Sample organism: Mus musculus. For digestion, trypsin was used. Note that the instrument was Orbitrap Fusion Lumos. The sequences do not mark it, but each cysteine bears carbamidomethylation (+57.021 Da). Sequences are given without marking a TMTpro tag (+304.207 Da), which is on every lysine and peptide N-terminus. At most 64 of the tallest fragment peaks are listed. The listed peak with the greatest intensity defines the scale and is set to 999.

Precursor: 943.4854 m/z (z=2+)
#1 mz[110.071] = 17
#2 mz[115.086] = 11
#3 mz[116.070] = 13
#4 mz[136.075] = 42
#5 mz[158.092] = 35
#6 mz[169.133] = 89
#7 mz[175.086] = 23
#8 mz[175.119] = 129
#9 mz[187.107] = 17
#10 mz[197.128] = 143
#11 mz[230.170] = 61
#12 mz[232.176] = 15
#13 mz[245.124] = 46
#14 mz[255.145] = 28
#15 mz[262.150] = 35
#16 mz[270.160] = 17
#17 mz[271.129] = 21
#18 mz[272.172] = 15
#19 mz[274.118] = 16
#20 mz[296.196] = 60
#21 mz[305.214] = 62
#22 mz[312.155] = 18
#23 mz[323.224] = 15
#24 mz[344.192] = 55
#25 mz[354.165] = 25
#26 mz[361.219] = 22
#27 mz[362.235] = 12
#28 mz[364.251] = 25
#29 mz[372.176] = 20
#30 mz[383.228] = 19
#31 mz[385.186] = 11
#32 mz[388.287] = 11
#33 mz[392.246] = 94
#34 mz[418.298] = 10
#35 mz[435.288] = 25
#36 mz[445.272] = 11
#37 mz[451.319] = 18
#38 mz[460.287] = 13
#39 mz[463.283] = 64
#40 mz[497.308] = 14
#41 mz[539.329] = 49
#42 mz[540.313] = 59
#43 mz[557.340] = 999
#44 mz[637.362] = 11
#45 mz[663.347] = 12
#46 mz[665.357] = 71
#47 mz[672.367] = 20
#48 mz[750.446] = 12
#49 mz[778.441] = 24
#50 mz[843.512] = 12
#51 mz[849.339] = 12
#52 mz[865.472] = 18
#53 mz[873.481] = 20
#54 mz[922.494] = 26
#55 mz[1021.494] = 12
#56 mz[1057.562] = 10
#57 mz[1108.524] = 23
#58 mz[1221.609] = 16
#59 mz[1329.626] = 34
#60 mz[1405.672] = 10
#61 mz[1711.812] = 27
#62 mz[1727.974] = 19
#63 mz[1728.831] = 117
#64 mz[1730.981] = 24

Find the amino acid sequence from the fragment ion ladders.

The 2+ precursor at m/z 943.4854 corresponds to a neutral mass of 1884.956 Da.

For the y series, read from the C-terminus and start from water plus a proton (19.018):
y1 175.119: +156.101 = R
y2 262.150: +87.031 = S
y3 361.219: +99.069 = V
y4 460.287: +99.068 = V
y5 557.340: +97.053 = P
y6 672.367: +115.027 = D
y(n) 1021.494: +349.127 = a mass that would fit W + Y
y(n) 1108.524: +87.030 = S
y(n) 1221.609: +113.085 = L/I
Last y ion to MH+: 664.35 = a gap, not read here

The b series goes from the N-terminus, and its starting value is a proton (1.007):
b1 392.246: +391.239 = S with the terminal +304.21
b2 463.283: +71.037 = A
b(n) 665.357: +202.074 = a mass that would fit A + M, or D + S
b(n) 778.441: +113.084 = L/I
b(n) 865.472: +87.031 = S
b(n) 922.494: +57.022 = G
b(n) 1329.626: +407.132 = a gap, not read here

Given the precursor mass, the b ion at 922.494 and the y ion at 672.367 break bonds that are 292.11 apart: a mass that would fit E + Y

Combined: SA[202.074]LSG[292.11]DPVVSR. These steps give only the mass of each gap. Leu and Ile weigh the same, so both are written L.

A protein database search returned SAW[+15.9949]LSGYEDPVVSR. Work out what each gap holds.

202.074: W[+15.9949], 202.074 by calculation
292.11: YE, 292.106 by calculation
Whole peptide: calculated 1884.954 Da, measured 1884.956.

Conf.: high, 90%
Identified fragments:
136.075	imm(Y)
158.092	y1-NH3
169.133	internal PV-CO
175.119	y1
187.107	internal VS
197.128	internal PV
245.124	y2-NH3
262.150	y2
274.118	internal AW[+15.9949]
296.196	internal PVV
305.214	whole tag
312.155	internal DPV
344.192	y3-NH3
361.219	y3
364.251	a1
383.228	internal PVVS
392.246	b1
435.288	a2
445.272	b2-H2O
460.287	y4
463.283	b2
539.329	y5-H2O
540.313	y5-NH3
557.340	y5
637.362	a3
665.357	b3
672.367	y6
750.446	a4
778.441	b4
865.472	b5
922.494	b6
1021.494	y9
1108.524	y10
1221.609	y11
1329.626	b9
1405.672	y12-H2O